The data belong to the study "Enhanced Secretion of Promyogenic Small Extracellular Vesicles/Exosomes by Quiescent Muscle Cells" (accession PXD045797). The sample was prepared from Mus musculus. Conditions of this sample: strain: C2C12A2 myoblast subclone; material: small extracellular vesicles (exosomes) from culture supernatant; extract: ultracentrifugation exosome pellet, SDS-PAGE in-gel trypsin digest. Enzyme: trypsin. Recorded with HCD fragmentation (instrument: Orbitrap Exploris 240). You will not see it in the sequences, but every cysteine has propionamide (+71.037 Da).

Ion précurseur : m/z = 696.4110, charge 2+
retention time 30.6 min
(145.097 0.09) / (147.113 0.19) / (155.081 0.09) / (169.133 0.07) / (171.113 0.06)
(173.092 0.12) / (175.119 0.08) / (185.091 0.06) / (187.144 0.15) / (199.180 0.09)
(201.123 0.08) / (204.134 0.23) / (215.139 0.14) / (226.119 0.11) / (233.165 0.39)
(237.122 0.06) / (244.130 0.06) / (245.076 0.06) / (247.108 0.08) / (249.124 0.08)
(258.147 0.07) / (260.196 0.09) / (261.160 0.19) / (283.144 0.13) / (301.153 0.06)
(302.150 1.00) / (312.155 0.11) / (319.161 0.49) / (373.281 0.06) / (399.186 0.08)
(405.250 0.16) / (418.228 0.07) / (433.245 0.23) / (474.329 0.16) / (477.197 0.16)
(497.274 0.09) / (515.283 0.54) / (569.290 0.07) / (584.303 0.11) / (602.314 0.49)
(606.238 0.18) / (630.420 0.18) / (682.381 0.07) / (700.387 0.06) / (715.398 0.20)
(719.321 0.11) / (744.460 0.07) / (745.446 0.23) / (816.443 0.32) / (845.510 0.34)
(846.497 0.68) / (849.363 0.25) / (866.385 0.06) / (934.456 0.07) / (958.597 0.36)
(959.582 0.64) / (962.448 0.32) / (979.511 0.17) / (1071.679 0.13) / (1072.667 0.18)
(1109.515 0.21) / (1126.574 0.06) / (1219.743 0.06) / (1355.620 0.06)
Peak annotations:
- y1, 147.113
- y2, 260.196
- y3, 373.281
- y4, 474.329
- y6, 630.420
- y7, 745.446
- y8, 846.497
- y9, 959.582
- y10, 1072.667
- y11, 1219.743
- b2, 173.092
- b4, 433.245
- b2-H2O, 155.081
- b3-H2O, 302.150
- a2, 145.097
- a4, 405.250
- internal GVT, 258.147
Top hit: ATFIITN(deam)GVTLLK - very high, 98%
PTMs: deamidation on N7
Elemental formula: C65H110N14O19
Precursor mass error: +0.2 ppm
Order taken from the database: A1-T2, G8-V9